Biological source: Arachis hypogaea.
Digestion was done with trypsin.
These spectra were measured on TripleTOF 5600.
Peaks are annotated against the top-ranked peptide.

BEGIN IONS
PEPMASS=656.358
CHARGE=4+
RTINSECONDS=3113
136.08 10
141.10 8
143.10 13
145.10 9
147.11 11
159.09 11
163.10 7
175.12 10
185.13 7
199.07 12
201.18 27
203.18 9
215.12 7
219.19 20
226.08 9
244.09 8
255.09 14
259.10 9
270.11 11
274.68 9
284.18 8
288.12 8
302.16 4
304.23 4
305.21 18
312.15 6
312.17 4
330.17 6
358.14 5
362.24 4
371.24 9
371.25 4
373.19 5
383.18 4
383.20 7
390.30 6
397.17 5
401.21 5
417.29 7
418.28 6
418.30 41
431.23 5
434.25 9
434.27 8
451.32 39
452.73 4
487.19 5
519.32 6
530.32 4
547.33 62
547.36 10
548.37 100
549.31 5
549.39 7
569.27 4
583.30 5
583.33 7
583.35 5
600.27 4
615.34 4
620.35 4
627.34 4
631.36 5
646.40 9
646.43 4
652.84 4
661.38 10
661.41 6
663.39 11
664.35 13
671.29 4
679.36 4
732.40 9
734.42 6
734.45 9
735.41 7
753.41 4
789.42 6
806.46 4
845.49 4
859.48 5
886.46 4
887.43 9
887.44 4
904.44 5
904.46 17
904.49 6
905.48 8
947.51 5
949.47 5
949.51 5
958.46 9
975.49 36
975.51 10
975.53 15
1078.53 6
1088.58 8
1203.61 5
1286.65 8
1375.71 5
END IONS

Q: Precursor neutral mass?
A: 2621.403 Da, found by subtracting 1.00728 from the m/z and multiplying the difference by 4.

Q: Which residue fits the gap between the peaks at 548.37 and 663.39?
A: Gap: 115.02 | Match: aspartate (D) | Residue mass: 115.03

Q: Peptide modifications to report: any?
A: Yes, this peptide has an iTRAQ 8-plex tag on the N-terminus and an iTRAQ 8-plex tag on K19.

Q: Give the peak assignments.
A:
y2++ 274.68
tag ion 305.21
int GMLA 373.19
a1+ 390.30
b1+ 418.30
y1+ 451.32
b2+ 547.33
y2+ 548.37
b3+ 661.38
y3+ 663.39
y4+ 734.42
b5-H2O+ 886.46
b5-NH3+ 887.44
b5+ 904.46
a6+ 947.51
b6-NH3+ 958.46
b6+ 975.51
b7+ 1088.58
b8+ 1203.61
b9-H2O+ 1286.65
b10+ 1375.71

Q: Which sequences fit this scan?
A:
  [iTRAQ8plex]-LENQDAIDTAIVGMLADPK[iTRAQ8plex] 99%

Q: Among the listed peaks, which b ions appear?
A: b1, b2, b3, b5, b6, b7, b8 and b10.

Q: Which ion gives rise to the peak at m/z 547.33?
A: The ion b2+ accounts for m/z 547.33: the first 2 residues (LE), charge 1+.

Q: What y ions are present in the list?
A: y1, y2, y3 and y4.